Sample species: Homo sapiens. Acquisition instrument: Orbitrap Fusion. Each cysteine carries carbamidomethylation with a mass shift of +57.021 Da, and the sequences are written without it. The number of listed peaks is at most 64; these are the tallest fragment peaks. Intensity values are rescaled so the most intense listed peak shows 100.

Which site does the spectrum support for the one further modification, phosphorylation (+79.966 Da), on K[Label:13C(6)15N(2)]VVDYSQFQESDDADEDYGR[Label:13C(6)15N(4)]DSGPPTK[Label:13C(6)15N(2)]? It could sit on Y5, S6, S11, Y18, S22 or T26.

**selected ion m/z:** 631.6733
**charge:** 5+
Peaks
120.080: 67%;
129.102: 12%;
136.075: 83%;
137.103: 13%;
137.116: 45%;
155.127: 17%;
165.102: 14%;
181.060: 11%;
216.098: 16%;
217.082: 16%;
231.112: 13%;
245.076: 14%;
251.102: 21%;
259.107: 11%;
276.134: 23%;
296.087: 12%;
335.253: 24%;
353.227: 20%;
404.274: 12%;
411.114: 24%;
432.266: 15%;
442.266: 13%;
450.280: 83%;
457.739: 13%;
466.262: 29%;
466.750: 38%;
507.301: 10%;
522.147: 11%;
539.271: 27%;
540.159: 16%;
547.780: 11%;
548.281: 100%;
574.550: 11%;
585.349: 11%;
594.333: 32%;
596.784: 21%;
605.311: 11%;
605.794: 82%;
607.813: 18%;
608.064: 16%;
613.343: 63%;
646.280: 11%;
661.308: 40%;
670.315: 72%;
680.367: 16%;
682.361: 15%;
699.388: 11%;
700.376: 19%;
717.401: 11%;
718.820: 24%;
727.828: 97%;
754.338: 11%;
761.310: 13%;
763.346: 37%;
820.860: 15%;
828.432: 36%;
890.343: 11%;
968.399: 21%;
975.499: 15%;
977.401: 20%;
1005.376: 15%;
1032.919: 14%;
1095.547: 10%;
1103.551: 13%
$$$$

The site is S11, and the peptide is written K[Label:13C(6)15N(2)]VVDYSQFQES[Phospho]DDADEDYGR[Label:13C(6)15N(4)]DSGPPTK[Label:13C(6)15N(2)]. b6 at 700.376, b7 at 828.432 and b8 at 975.499: consistent with S11, not with S6. S11 fits b5 at 613.343, b6 at 700.376 and b7 at 828.432; the alternative, Y5, fails to. y10(2+) at 548.281, y11(2+) at 605.794 and y13(2+) at 727.828: consistent with S11, not with Y18.

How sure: 0.99
Peak labels: {"136.075": "immonium Y", "137.116": "y1-18", "155.127": "y1", "216.098": "internal-SQ", "217.082": "internal-DE-28", "245.076": "internal-DE", "251.102": "internal-YS", "276.134": "internal-QF", "335.253": "b3", "353.227": "y3", "432.266": "b4-18", "450.280": "b4", "457.739": "y9-18(2+)", "466.750": "y9(2+)", "507.301": "y5", "539.271": "y10-18(2+)", "548.281": "y10(2+)", "585.349": "a5", "594.333": "y6", "596.784": "y11-18(2+)", "605.794": "y11(2+)", "613.343": "b5", "661.308": "y12-18(2+)", "670.315": "y12(2+)", "682.361": "b6-18", "700.376": "b6", "718.820": "y13-18(2+)", "727.828": "y13(2+)", "754.338": "y14-18(2+)", "763.346": "y14(2+)", "820.860": "y15(2+)", "828.432": "b7", "975.499": "b8", "977.401": "y18-98(2+)", "1095.547": "y10", "1103.551": "b9"}